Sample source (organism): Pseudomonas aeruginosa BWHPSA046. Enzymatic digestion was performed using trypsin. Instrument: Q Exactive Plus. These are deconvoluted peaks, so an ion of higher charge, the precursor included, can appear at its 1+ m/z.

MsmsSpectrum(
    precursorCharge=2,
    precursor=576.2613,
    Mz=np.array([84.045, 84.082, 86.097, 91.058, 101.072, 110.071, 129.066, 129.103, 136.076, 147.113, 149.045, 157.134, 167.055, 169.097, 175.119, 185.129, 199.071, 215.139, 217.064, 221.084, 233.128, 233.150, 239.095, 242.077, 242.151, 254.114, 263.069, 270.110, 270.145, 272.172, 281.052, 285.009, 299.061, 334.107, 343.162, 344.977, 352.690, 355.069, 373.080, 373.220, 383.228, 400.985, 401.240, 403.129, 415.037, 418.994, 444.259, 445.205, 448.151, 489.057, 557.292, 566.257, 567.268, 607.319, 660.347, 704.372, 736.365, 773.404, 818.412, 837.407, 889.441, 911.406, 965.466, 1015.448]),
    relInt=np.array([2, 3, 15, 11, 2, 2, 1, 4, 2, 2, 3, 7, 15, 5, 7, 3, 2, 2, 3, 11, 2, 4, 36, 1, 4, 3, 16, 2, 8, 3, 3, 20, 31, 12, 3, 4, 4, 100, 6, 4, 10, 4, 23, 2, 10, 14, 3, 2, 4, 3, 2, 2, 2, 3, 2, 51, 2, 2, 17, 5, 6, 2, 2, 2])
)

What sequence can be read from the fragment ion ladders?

Precursor at m/z 576.2613 and 2+, hence neutral mass 1150.508 Da.

y ladder as read from the C-terminus, with water plus a proton (19.018) as the base:
y1 175.119: +156.101 = R
y2 272.172: +97.053 = P
y3 373.220: +101.048 = T
y4 444.259: +71.039 = A
y5 607.319: +163.060 = Y
y6 704.372: +97.053 = P
y7 818.412: +114.040 = N
y8 889.441: +71.029 = A
Mass difference, last y ion to MH+: 262.07 = tentatively D + M(+15.99), or M + M, order unknown

b series, N-terminal residue first, counted from a proton (1.007):
b2 263.069: +262.062 = tentatively D + M(+15.99), or M + M, order unknown
b3 334.107: +71.038 = A
b4 448.151: +114.044 = N

What the steps support is <gap 262.062>ANPYATPR; they leave the rest open.

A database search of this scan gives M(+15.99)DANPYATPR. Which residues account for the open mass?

- M(+15.99)D: calculated 262.062, observed 262.062
The peptide's calculated mass is 1150.508 Da.

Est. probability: 99%
Annotation: imm(Y) 136.076; y1 175.119; b2-CH4SO 199.071; b2 263.069; b3-CH4SO 270.110; ATP internal 270.145; y2 272.172; b3 334.107; y6++ 352.690; y3 373.220; y4 444.259; b4 448.151; y5 607.319; y6 704.372; y7 818.412; y8 889.441